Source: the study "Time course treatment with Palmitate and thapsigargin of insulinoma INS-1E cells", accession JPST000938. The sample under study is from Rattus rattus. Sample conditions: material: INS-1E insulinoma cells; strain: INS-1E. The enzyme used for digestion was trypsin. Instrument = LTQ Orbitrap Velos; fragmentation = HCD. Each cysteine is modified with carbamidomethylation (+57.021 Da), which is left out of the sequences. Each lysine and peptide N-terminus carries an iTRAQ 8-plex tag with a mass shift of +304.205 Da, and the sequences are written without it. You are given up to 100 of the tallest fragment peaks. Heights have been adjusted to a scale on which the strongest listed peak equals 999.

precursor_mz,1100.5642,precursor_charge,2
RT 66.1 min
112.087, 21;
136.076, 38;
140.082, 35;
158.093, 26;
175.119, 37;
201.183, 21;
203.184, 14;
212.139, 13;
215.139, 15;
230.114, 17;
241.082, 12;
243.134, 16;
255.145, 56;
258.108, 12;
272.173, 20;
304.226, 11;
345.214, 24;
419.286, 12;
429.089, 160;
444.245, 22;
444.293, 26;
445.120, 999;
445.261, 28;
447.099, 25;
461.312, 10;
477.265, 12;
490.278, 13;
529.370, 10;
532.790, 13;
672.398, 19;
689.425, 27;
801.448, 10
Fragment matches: y1 = 175.12 | y2 = 272.17 | y4 = 490.28 | b1 = 461.31 | b3 = 689.43 | y1-NH3 = 158.09 | y2-NH3 = 255.15 | b3-NH3 = 672.40 | b4-NH3 = 801.45 | Imm-R-NH3 = 112.09 | Imm-Y = 136.08
Best candidate: RLDEYTQEEIEAFPR
Estimated confidence: 0.90
Calculated mass: 2199.1115 Da
Error: +1.1 ppm
Bonds covered: 5 of 14
Precursor neutral mass: 2199.114 Da
Residues the ladder does not order: L2-D3, E4-E11, A12-F13